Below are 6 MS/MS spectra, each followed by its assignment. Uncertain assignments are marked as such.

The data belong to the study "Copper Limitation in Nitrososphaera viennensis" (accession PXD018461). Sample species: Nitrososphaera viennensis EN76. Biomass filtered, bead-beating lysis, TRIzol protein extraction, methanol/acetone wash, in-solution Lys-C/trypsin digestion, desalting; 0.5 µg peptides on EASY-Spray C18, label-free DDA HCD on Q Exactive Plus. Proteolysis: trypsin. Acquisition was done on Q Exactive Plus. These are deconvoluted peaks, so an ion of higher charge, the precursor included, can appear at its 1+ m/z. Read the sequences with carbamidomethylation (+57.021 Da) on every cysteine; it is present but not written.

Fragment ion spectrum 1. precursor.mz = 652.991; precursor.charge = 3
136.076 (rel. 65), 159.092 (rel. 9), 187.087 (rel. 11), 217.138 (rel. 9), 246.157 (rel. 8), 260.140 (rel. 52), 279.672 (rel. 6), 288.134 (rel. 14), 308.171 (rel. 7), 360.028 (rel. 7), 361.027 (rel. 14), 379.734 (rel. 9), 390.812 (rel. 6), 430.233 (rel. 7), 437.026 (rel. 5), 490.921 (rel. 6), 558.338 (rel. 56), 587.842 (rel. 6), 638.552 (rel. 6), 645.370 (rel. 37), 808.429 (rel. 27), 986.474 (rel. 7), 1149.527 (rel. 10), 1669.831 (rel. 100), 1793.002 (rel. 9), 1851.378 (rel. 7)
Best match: TWNELRDAYYSPSARK
Conf.: good
Molecular formula: C87H129N25O27
Species: Nitrososphaera viennensis
What each peak is:
mz,ion
136.08,Imm-Y
159.09,Imm-W
260.14,a2
279.67,y5^2+
288.13,b2
558.34,y5
645.37,y6
808.43,y7
986.47,b8
1149.53,b9
1669.83,y14

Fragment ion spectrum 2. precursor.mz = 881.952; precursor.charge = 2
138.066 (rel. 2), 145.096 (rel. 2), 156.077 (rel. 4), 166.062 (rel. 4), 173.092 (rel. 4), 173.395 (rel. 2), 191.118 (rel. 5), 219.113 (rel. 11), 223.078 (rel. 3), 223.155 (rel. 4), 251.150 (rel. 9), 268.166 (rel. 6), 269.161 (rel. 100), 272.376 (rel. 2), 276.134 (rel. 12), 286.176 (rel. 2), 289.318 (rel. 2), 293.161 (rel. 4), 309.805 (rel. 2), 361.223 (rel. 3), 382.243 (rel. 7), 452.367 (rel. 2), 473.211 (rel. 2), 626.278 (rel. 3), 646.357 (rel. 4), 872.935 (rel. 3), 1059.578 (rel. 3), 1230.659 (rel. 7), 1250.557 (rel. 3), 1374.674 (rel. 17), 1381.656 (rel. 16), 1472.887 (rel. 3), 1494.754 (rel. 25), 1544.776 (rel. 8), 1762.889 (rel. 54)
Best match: FAGIADEDGKLVATAER
Conf.: good
Molecular formula: C76H123N21O27
Species: Nitrososphaera viennensis
What each peak is:
mz,ion
191.12,a2
219.11,b2
276.13,b3
646.36,y6
872.94,prec-H2O^2+
1059.58,y10
1374.67,y13
1544.78,y15
1762.89,prec

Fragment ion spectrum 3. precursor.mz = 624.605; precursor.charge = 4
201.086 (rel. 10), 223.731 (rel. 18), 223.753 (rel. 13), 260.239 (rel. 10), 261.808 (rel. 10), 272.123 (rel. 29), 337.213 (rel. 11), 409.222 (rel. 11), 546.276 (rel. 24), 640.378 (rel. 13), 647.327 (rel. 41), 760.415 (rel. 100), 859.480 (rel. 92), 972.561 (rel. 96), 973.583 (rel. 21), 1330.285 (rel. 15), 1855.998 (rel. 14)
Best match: AVAEAINKLIDTGAGVLVITHYAR
Conf.: good
Molecular formula: C112H187N31O33
Species: Nitrososphaera viennensis
What each peak is:
mz,ion
201.09,internal AE
272.12,internal AEA
409.22,y3
546.28,y4
647.33,y5
760.42,y6
859.48,y7
972.56,y8

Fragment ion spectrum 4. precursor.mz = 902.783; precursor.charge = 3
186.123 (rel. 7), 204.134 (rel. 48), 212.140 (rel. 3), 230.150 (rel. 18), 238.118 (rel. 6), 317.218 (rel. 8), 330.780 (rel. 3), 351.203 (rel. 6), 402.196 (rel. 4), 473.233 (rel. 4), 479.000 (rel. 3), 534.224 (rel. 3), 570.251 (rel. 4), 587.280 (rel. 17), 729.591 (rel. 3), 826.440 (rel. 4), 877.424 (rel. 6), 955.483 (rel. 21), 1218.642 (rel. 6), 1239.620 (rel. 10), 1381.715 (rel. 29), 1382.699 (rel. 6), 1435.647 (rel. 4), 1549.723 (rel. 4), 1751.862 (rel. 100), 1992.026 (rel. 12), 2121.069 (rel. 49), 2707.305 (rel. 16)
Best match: TKGDANPASIPGTDYPIREENYIGK
Conf.: good
Molecular formula: C118H184N32O41
Species: Nitrososphaera viennensis
What each peak is:
mz,ion
186.12,y2-H2O
204.13,y2
212.14,b2-H2O
230.15,b2
317.22,y3
402.20,b4
473.23,b5
570.25,b6-NH3
587.28,b6
955.48,b10
1218.64,y10
1381.72,y11
1751.86,y15

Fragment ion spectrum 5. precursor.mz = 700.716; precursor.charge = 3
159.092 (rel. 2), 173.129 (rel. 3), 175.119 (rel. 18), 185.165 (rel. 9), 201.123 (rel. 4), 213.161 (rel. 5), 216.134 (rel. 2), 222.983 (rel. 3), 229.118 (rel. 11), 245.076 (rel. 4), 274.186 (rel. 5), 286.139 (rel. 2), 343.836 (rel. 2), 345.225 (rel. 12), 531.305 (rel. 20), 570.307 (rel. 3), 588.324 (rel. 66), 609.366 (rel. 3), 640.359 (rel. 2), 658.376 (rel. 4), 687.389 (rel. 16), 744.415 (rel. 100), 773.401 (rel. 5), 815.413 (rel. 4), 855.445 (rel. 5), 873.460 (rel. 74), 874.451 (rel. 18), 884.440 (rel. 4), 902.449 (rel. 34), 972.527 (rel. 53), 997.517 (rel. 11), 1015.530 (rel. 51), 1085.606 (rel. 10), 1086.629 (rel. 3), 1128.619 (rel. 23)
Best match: LSKSELDELLVEGVGWAVR
Conf.: firm
Molecular formula: C94H154N24O30
Species: Nitrososphaera viennensis
What each peak is:
mz,ion
159.09,Imm-W
173.13,a2
175.12,y1
185.17,internal LV-CO
201.12,b2
213.16,internal LV
216.13,internal SK
229.12,internal LD
245.08,internal DE
274.19,y2
286.14,internal VEG
345.23,y3
531.31,y4
588.32,y5
640.36,b6-H2O
658.38,b6
687.39,y6
744.42,y7
773.40,b7
855.45,y8-H2O
873.46,y8
874.45,a8
884.44,b8-H2O
902.45,b8
972.53,y9
997.52,b9-H2O
1015.53,b9
1085.61,y10
1128.62,b10

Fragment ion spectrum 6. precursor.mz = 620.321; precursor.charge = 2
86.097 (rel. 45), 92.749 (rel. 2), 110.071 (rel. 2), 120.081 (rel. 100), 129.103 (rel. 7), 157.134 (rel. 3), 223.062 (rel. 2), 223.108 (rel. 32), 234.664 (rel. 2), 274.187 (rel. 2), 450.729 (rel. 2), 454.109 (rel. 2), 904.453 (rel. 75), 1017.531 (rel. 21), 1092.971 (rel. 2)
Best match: VFRDLSADLFG
Conf.: tentative
What each peak is:
mz,ion
86.10,Imm-L/I
120.08,Imm-F
223.11,y2
904.45,b8
1017.53,b9